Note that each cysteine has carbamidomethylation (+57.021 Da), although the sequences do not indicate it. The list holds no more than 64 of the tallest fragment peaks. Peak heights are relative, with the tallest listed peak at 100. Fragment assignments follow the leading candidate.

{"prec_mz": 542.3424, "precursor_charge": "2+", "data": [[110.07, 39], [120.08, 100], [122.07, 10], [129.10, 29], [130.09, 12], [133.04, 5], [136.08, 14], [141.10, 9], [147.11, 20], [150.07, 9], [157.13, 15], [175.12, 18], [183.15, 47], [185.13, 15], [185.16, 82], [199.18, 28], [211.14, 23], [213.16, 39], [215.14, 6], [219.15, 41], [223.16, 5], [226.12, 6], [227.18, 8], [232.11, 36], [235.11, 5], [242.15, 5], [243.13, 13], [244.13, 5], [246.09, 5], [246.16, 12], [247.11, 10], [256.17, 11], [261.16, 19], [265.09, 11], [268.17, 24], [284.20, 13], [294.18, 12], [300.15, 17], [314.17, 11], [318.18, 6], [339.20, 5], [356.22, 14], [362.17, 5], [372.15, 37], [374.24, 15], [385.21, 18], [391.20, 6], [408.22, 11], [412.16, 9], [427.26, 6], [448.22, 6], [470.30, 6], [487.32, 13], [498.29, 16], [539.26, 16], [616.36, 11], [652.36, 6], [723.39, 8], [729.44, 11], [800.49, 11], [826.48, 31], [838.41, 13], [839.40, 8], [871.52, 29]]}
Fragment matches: 147.11 [y1+ +K]; 261.16 [y2+ +N]; 374.24 [y3+ +L]; 487.32 [y4+ +L]; 800.49 [y7+ +ALE]; 871.52 [y8+ +A]; 213.16 [b2+ +VL]; 284.20 [b3+ +A]; 129.10 [y1-H2O+]; 130.09 [y1-NH3+]; 244.13 [y2-NH3+]; 470.30 [y4-NH3+]; 185.16 [a2+]; 256.17 [int LAA]; 314.17 [int ALE]; 356.22 [int LEL]; 385.21 [int AALE]; 427.26 [int ALEL]
Call: VLAALELLNK
Conf.: confident, 99%
Precursor error: +0.3 ppm
Matched intensity: 32%
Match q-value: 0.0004
From protein: AT-rich interactive domain-containing protein 2 (LOC118271180, A0A9R0DQW4)
Protein positions: 413-422
Observed mass: 1082.670 Da
Stretches of unproven order: V1-L2, A4-E6

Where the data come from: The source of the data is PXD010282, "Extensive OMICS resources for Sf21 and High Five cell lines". Species listed for the study: Spodoptera frugiperda and Trichoplusia ni. The sample: strain: Sf21; material: cells; extract: tryptic peptides, high pH reversed-phase prefractionated; method: MaxQuant Andromeda peak list, HCD FTMS. Peptides were produced with trypsin as the protease. These are deconvoluted peaks, so an ion of higher charge, the precursor included, can appear at its 1+ m/z.